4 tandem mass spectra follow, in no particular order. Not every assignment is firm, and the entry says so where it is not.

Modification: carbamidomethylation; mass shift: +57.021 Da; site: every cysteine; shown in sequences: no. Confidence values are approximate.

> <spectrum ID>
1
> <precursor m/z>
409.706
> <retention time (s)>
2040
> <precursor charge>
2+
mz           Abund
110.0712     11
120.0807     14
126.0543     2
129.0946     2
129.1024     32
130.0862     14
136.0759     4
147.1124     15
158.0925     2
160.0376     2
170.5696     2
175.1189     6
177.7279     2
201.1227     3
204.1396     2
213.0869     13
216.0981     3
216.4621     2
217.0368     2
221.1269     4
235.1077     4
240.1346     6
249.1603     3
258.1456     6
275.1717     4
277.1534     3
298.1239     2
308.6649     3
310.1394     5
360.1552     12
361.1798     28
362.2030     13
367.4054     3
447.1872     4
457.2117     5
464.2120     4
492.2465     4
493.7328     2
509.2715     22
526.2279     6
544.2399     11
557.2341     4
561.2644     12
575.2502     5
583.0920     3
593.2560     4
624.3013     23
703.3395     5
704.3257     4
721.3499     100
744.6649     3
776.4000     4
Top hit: PPDFSQK (secure, 99%)
PTMs: none; Formula: C37H55N9O12; Protein match: MBT domain-containing protein 1 (MBTD1, Q05BQ5); Precursor neutral mass: 817.397 Da; Order taken from the database: none
Interpreted peaks: [(147.1124, "y1"), (275.1717, "y2"), (362.2030, "y3"), (509.2715, "y4"), (624.3013, "y5"), (721.3499, "y6"), (361.1798, "y6^2+"), (310.1394, "b3"), (457.2117, "b4"), (544.2399, "b5"), (129.1024, "y1-H2O"), (130.0862, "y1-NH3"), (258.1456, "y2-NH3"), (492.2465, "y4-NH3"), (703.3395, "y6-H2O"), (704.3257, "y6-NH3"), (526.2279, "b5-H2O"), (213.0869, "int PD"), (216.0981, "int SQ"), (235.1077, "int FS"), (360.1552, "int PDF"), (447.1872, "int PDFS"), (120.0807, "imm F")]

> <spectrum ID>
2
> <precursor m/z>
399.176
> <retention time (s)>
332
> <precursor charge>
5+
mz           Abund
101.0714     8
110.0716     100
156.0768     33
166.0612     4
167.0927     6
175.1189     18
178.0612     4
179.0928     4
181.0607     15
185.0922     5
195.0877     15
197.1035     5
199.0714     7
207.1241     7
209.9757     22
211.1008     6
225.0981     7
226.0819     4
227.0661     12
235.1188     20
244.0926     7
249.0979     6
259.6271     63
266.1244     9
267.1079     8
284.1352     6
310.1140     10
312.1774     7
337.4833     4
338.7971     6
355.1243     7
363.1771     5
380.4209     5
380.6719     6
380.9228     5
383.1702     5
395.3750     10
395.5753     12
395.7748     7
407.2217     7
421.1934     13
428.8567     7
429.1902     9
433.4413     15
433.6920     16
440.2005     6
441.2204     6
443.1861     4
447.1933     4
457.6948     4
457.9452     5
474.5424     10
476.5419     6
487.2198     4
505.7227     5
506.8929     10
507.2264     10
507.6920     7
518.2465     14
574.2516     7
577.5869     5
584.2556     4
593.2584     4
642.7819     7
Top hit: QDQTPHHHMHSHPHQH at M+1 (uncertain, 50%) or QDQ(+0.98)TPHHHMHSHPHQH (outside chance, 30%) or Q(+0.98)DQTPHHHMHSHPHQH (outside chance, 5%)
Protein match: Cyclic AMP-responsive element-binding protein 5 (CREB5, Q02930); Precursor neutral mass: 1990.844 Da (M+1 peak)
Interpreted peaks (best match): [(156.0768, "y1"), (284.1352, "y2"), (421.1934, "y3"), (211.1008, "y3^2+"), (518.2465, "y4"), (259.6271, "y4^2+"), (440.2005, "y7^2+"), (505.7227, "y8^2+"), (337.4833, "y8^3+"), (574.2516, "y9^2+"), (383.1702, "y9^3+"), (642.7819, "y10^2+"), (428.8567, "y10^3+"), (474.5424, "y11^3+"), (506.8929, "y12^3+"), (244.0926, "b2"), (266.1244, "y2-H2O"), (267.1079, "y2-NH3"), (226.0819, "b2-H2O"), (227.0661, "b2-NH3"), (355.1243, "b3-NH3"), (101.0714, "a1"), (395.3750, "precursor-H2O^5+"), (395.5753, "precursor-NH3^5+"), (197.1035, "int HS-CO"), (207.1241, "int PH-CO"), (225.0981, "int HS"), (235.1188, "int PH"), (363.1771, "int PHQ"), (110.0716, "imm H"), (395.7748, "precursor-NH3^5+ isotope"), (429.1902, "y10^3+ isotope"), (507.2264, "y12^3+ isotope")]

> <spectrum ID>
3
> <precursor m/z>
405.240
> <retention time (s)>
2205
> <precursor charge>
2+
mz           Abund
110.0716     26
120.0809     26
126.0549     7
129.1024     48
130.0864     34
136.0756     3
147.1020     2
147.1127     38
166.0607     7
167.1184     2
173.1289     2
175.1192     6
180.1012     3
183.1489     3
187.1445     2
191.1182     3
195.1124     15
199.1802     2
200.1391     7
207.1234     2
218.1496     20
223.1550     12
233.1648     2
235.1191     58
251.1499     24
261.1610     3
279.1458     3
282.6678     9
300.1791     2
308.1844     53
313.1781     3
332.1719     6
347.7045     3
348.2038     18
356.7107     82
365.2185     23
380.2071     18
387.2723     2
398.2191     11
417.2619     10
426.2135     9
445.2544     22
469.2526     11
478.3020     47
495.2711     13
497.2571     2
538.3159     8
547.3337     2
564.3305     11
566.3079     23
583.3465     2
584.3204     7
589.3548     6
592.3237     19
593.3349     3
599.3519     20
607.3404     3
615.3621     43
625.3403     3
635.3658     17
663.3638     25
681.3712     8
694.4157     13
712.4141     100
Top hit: PPHLFAK (probable, 90%)
PTMs: none; Formula: C40H60N10O8; Protein match: MBT domain-containing protein 1 (MBTD1, Q05BQ5); Precursor neutral mass: 808.465 Da; Order taken from the database: none
Interpreted peaks: [(147.1127, "y1"), (218.1496, "y2"), (365.2185, "y3"), (478.3020, "y4"), (615.3621, "y5"), (308.1844, "y5^2+"), (712.4141, "y6"), (356.7107, "y6^2+"), (195.1124, "b2"), (332.1719, "b3"), (445.2544, "b4"), (592.3237, "b5"), (663.3638, "b6"), (129.1024, "y1-H2O"), (130.0864, "y1-NH3"), (200.1391, "y2-H2O"), (167.1184, "a2"), (417.2619, "a4"), (564.3305, "a5"), (635.3658, "a6"), (207.1234, "int PH-CO"), (223.1550, "int HL-CO"), (233.1648, "int LF-CO"), (235.1191, "int PH"), (251.1499, "int HL"), (261.1610, "int LF"), (348.2038, "int PHL"), (398.2191, "int HLF"), (469.2526, "int HLFA"), (495.2711, "int PHLF"), (566.3079, "int PHLFA"), (110.0716, "imm H"), (120.0809, "imm F")]

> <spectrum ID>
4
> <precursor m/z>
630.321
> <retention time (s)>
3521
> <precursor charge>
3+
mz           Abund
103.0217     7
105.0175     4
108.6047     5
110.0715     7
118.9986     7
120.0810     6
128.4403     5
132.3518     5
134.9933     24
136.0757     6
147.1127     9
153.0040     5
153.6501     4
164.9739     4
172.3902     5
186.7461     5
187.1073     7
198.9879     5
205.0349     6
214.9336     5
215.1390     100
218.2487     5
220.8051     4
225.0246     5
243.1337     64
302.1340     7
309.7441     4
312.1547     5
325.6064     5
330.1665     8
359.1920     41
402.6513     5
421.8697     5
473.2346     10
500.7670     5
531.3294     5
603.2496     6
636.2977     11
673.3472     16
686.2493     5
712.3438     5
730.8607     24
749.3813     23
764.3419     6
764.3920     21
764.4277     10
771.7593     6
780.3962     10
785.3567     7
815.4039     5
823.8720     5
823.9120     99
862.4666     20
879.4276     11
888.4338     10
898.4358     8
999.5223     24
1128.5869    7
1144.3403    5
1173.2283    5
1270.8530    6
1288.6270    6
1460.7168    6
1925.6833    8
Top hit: LESVDAFQHLIYNPDK (secure, 99%)
PTMs: none; Formula: C86H129N21O27; Protein match: Zinc finger protein 644 (ZNF644, Q9H582); Precursor neutral mass: 1887.941 Da; Order taken from the database: A6-Q8, P14-D15
Interpreted peaks: [(147.1127, "y1"), (359.1920, "y3"), (473.2346, "y4"), (636.2977, "y5"), (749.3813, "y6"), (862.4666, "y7"), (999.5223, "y8"), (673.3472, "y11^2+"), (1460.7168, "y12"), (730.8607, "y12^2+"), (780.3962, "y13^2+"), (823.9120, "y14^2+"), (888.4338, "y15^2+"), (243.1337, "b2"), (330.1665, "b3"), (815.4039, "y14-NH3^2+"), (879.4276, "y15-H2O^2+"), (312.1547, "b3-H2O"), (215.1390, "a2"), (187.1073, "int SV"), (302.1340, "int SVD"), (110.0715, "imm H"), (120.0810, "imm F"), (136.0757, "imm Y")]

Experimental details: Species: Homo sapiens. Ions fragmented via HCD.